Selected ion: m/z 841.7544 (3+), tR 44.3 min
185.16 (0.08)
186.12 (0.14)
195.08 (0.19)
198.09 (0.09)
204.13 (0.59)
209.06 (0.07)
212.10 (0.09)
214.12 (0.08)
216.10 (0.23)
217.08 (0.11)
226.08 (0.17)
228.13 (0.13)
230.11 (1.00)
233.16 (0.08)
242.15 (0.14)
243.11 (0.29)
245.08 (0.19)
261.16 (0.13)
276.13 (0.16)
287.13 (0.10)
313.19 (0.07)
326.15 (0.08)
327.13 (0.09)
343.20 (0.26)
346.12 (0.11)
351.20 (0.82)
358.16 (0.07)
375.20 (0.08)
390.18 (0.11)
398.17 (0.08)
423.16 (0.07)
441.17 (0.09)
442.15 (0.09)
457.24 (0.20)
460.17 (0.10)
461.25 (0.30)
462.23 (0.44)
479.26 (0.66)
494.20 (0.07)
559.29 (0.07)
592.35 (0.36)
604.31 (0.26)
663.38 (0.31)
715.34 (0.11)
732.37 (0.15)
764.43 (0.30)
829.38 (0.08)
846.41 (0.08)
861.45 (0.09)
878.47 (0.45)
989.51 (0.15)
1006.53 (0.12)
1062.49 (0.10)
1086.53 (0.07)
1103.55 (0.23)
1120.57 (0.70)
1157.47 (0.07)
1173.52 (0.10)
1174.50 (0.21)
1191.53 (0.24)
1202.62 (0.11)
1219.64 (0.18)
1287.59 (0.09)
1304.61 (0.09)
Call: TQLNFQNTDELVNQNTAIQFGK 0.99
Intensity explained: 88% | Bond coverage: 18 of 21 | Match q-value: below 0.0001 | Protein match: Penicillin-binding protein activator LpoB (VSAL_I1298, B6EK33) | Measured neutral mass: 2522.241 Da
Peak annotations: 186.12 -> y2-H2O | 198.09 -> internal NT-H2O | 204.13 -> y2 | 212.10 -> b2-H2O | 214.12 -> internal VN | 216.10 -> internal NT | 217.08 -> internal TD | 228.13 -> internal LN | 230.11 -> b2 | 242.15 -> internal QL | 243.11 -> internal QN | 245.08 -> internal DE | 276.13 -> internal FQ | 287.13 -> internal NTA | 313.19 -> internal AIQ | 343.20 -> b3 | 346.12 -> internal TDE | 351.20 -> y3 | 358.16 -> internal DEL | 375.20 -> internal LNF | 390.18 -> internal NFQ | 457.24 -> b4 | 460.17 -> internal NTDE | 461.25 -> y4-H2O | 462.23 -> y4-NH3 | 479.26 -> y4 | 592.35 -> y5 | 604.31 -> b5 | 663.38 -> y6 | 715.34 -> b6-NH3 | 732.37 -> b6 | 764.43 -> y7 | 829.38 -> b7-NH3 | 846.41 -> b7 | 861.45 -> y8-NH3 | 878.47 -> y8 | 989.51 -> y9-NH3 | 1006.53 -> y9 | 1062.49 -> b9 | 1103.55 -> y10-NH3 | 1120.57 -> y10 | 1173.52 -> b10-H2O | 1174.50 -> b10-NH3 | 1191.53 -> b10 | 1202.62 -> y11-NH3 | 1219.64 -> y11 | 1287.59 -> b11-NH3 | 1304.61 -> b11

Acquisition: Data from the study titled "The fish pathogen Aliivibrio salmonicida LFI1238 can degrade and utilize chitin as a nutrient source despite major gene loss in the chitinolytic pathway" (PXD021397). Organism: Aliivibrio salmonicida LFI1238. Experimental condition: strain: LFI1238; medium: minimal medium with 1% beta-chitin as sole carbon source; time: mid-exponential phase. Digestion of the proteins employed trypsin. The spectra come from Q Exactive, and fragmentation was by HCD.